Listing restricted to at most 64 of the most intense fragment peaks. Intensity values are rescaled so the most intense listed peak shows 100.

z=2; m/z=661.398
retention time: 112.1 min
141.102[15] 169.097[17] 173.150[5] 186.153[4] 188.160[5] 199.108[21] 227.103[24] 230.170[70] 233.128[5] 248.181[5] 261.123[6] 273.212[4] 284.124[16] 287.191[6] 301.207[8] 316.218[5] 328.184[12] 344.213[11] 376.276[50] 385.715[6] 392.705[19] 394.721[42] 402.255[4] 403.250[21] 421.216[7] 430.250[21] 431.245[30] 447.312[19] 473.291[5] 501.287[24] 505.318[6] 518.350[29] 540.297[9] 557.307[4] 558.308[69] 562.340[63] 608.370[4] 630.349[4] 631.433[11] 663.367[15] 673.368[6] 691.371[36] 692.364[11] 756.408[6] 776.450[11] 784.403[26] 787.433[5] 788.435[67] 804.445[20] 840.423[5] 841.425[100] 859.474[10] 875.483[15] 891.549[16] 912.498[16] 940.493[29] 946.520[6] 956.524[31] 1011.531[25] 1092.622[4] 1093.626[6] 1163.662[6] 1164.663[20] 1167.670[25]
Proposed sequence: [TMT6plex]-GGSPYIAAK[TMT6plex] (very high, 99%)
PTMs: a TMT 6/10/11-plex tag on the N-terminus and a TMT 6/10/11-plex tag on K9
Calculated monoisotopic mass: 1320.7807 Da
Share of listed intensity explained: 27%
Bond coverage: 7 of 8
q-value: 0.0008
Species: Homo sapiens
Measured neutral mass: 1320.781 Da
Stretches of unproven order: P4-Y5
Annotation:
141.102[15](?) 169.097[17](?) 173.150[5](?) 186.153[4](?) 188.160[5](?) 199.108[21](?) 227.103[24](?) 230.170[70](whole tag) 233.128[5](?) 248.181[5](?) 261.123[6](?) 273.212[4](?) 284.124[16](?) 287.191[6](b1) 301.207[8](?) 316.218[5](y4++) 328.184[12](?) 344.213[11](b2) 376.276[50](y1) 385.715[6](?) 392.705[19](?) 394.721[42](?) 402.255[4](?) 403.250[21](a3) 421.216[7](?) 430.250[21](?) 431.245[30](b3) 447.312[19](y2) 473.291[5](?) 501.287[24](?) 505.318[6](?) 518.350[29](y3) 540.297[9](?) 557.307[4](?) 558.308[69](?) 562.340[63](?) 608.370[4](?) 630.349[4](?) 631.433[11](y4) 663.367[15](?) 673.368[6](?) 691.371[36](?) 692.364[11](?) 756.408[6](?) 776.450[11](a6) 784.403[26](?) 787.433[5](?) 788.435[67](?) 804.445[20](b6) 840.423[5](?) 841.425[100](?) 859.474[10](?) 875.483[15](b7) 891.549[16](y6) 912.498[16](?) 940.493[29](?) 946.520[6](b8) 956.524[31](?) 1011.531[25](?) 1092.622[4](?) 1093.626[6](?) 1163.662[6](?) 1164.663[20](?) 1167.670[25](?)

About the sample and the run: The sample was prepared from Homo sapiens. Recorded for this sample: material: lung tissue; clinical group: never-smoker lung adenocarcinoma without EGFR or ALK alteration; extract: tryptic peptides, high-pH reversed-phase fraction, global proteome; fraction: 7. Protein cleavage by trypsin. Mass spectrometer: Q Exactive. Fragmentation method: HCD.